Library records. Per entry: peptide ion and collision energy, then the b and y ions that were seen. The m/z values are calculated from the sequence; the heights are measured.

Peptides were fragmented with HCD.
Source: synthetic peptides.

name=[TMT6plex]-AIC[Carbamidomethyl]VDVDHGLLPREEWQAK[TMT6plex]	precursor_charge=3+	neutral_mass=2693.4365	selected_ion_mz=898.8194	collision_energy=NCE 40
m/z, Abundance, label
301.207, 98, b1
376.276, 97, y1
414.291, 47, b2
447.313, 35, y2
570.289, 26, b8++
574.322, 45, b3
575.371, 18, y3
598.800, 41, b9++
636.849, 14, y8++
655.342, 8, b10++
673.390, 16, b4
693.391, 7, y9++
761.451, 24, y4
778.443, 12, y11++
788.417, 88, b5
838.461, 15, b13++
846.973, 90, y12++
887.486, 16, b6
890.493, 10, y5
954.020, 19, y14++
1002.513, 100, b7
1011.534, 8, y15++
1019.536, 12, y6
1139.572, 7, b8
1141.083, 8, y17++
1196.593, 10, b9
1197.625, 11, y18++
1272.690, 16, y8

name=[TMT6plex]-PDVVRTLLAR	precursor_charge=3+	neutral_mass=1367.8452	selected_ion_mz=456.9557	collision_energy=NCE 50
m/z, Abundance, label
175.119, 61, y1
246.156, 8, y2
359.240, 8, y3
365.240, 1, y6++
398.748, 8, b5++
442.250, 100, b2
449.271, 3, b6++
464.309, 2, y8++
472.324, 7, y4
541.318, 18, b3
573.372, 10, y5
640.387, 7, b4

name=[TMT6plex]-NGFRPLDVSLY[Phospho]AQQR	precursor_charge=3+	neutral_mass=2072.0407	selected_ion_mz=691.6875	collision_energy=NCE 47
m/z, Abundance, label
175.119, 100, y1
303.178, 27, y2
344.213, 32, b1
352.706, 23, b4++
401.235, 70, b2
431.236, 10, y3
502.273, 20, y4
515.288, 93, b7++
548.303, 40, b3
564.822, 16, b8++
608.338, 50, b9++
664.880, 23, b10++
704.404, 8, b4
745.303, 11, y5
786.395, 7, b11++
858.387, 7, y6
945.419, 21, y7
1029.568, 12, b7
1044.487, 13, y8
1215.668, 8, b9
1369.651, 5, y11

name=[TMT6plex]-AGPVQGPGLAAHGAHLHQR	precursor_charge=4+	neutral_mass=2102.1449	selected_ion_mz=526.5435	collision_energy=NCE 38
m/z, Abundance, label
175.119, 10, y1
301.207, 12, b1
303.178, 6, y2
345.693, 2, y5++
358.229, 100, b2
409.723, 3, y7++
440.236, 12, y3
455.282, 8, b3
478.252, 13, y8++
513.771, 4, y9++
517.275, 2, y15+++
549.289, 5, y10++
550.297, 1, y16+++
553.320, 10, y4
554.350, 35, b4
605.831, 2, y11++
634.342, 5, y12++
682.409, 7, b5
682.868, 3, y13++
690.379, 11, y5
711.379, 2, y14++
739.430, 6, b6
761.417, 7, y6
818.438, 33, y7
893.504, 1, b8
955.497, 14, y8
1026.534, 9, y9
1097.571, 7, y10
1267.677, 1, y12

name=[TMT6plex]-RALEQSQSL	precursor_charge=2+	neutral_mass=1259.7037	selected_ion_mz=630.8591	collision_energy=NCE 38
m/z, Abundance, label
132.102, 26, y1
219.134, 46, y2
347.193, 3, y3
350.221, 32, b4++
386.271, 9, b1
414.250, 33, b5++
457.308, 5, b2
457.766, 40, b6++
521.796, 100, b7++
565.312, 45, b8++
570.393, 8, b3
699.435, 30, b4
827.494, 18, b5
914.526, 20, b6
1042.584, 13, b7

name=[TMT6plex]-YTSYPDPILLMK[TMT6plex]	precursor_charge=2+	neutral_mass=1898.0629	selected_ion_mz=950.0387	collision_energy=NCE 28
m/z, Abundance, label
376.276, 20, y1
393.234, 20, b1
494.281, 13, b2
507.316, 18, y2
578.354, 1, y8++
581.313, 19, b3
620.400, 16, y3
659.886, 2, y9++
733.484, 9, y4
744.377, 53, b4
841.429, 2, b5
943.621, 100, y6
956.456, 88, b6
1058.648, 2, y7
1155.701, 51, y8
1166.593, 6, b8
1279.677, 7, b9
1318.764, 6, y9
1392.761, 7, b10
1405.796, 5, y10
1506.844, 8, y11
1523.802, 5, b11

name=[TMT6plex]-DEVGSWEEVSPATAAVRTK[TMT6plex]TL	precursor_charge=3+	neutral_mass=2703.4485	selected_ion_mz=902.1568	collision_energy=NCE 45
m/z, Abundance, label
345.197, 100, b1
474.240, 89, b2
573.308, 34, b3
590.407, 7, y3
595.377, 1, y9++
630.330, 37, b4
679.422, 3, y11++
691.455, 10, y4
717.362, 51, b5
722.938, 3, y12++
772.472, 1, y13++
836.993, 1, y14++
847.556, 2, y5
903.441, 18, b6
1017.662, 2, y7
1032.484, 16, b7
1088.699, 3, y8
1161.526, 12, b8
1189.747, 2, y9
1357.836, 9, y11
1444.869, 5, y12
1543.937, 2, y13

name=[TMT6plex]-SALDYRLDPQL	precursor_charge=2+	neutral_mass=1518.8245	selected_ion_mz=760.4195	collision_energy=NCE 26
m/z, Abundance, label
317.202, 1, b1
357.213, 11, y3
468.261, 1, b6++
501.323, 1, b3
582.317, 100, b8++
616.350, 25, b4
694.872, 4, b10++
904.489, 14, y7
1163.626, 5, b8

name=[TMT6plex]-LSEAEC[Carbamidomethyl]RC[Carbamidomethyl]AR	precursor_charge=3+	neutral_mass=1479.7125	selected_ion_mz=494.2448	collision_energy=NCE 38
m/z, Abundance, label
175.119, 100, y1
246.156, 12, y2
343.254, 15, b1
361.663, 77, y5++
406.187, 25, y3
430.286, 20, b2
461.703, 49, y7++
538.274, 12, b7++
559.329, 64, b3
569.740, 21, y9++
630.366, 48, b4
653.808, 26, b9++
759.409, 37, b5

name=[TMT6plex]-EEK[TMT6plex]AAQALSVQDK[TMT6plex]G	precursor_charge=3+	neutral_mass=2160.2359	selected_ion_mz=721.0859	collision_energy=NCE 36
m/z, Abundance, label
433.297, 100, y2
458.779, 16, b4++
494.297, 20, b5++
548.324, 26, y3
558.327, 60, b6++
593.845, 66, b7++
650.387, 43, b8++
676.383, 40, y4
693.903, 43, b9++
743.438, 11, b10++
775.451, 21, y5
807.467, 7, b11++
862.483, 44, y6
864.980, 26, b12++
916.550, 6, b4
975.567, 17, y7
987.588, 6, b5
1046.604, 14, y8
1115.646, 7, b6
1186.683, 7, b7
1245.700, 10, y10
1299.767, 4, b8

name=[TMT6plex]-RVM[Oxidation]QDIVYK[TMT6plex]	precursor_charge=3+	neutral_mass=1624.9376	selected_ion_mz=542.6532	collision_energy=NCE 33
m/z, Abundance, label
193.639, 3, b1++
270.173, 3, y2++
316.691, 4, b3++
376.276, 34, y1
380.720, 3, b4++
438.234, 85, b5++
494.776, 24, b6++
539.339, 100, y2
544.310, 17, b7++
625.842, 1, b8++
638.407, 48, y3
751.492, 41, y4
866.518, 3, y5
988.545, 3, b6

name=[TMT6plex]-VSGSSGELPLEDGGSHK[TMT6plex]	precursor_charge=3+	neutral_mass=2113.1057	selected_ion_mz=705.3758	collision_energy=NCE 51
m/z, Abundance, label
257.171, 23, y2++
300.687, 3, y3++
329.239, 84, b1
357.708, 3, y5++
376.276, 100, y1
415.222, 1, y6++
416.271, 40, b2
473.292, 42, b3
513.335, 25, y2
560.324, 49, b4
600.367, 6, y3
647.356, 45, b5
657.388, 5, y4
704.378, 69, b6
714.410, 10, y5
829.437, 4, y6
833.420, 66, b7
946.504, 5, b8
958.479, 1, y7

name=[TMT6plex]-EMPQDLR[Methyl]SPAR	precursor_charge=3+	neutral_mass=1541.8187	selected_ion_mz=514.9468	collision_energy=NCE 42
m/z, Abundance, label
172.108, 6, y3++
175.119, 37, y1
300.682, 2, y5++
343.209, 11, y3
357.224, 100, y6++
359.213, 48, b1
430.241, 24, y4
490.253, 41, b2
527.294, 11, y9++
587.306, 6, b3
592.814, 5, y10++
600.816, 2, b8++
684.861, 4, b10++
715.365, 3, b4
830.392, 25, b5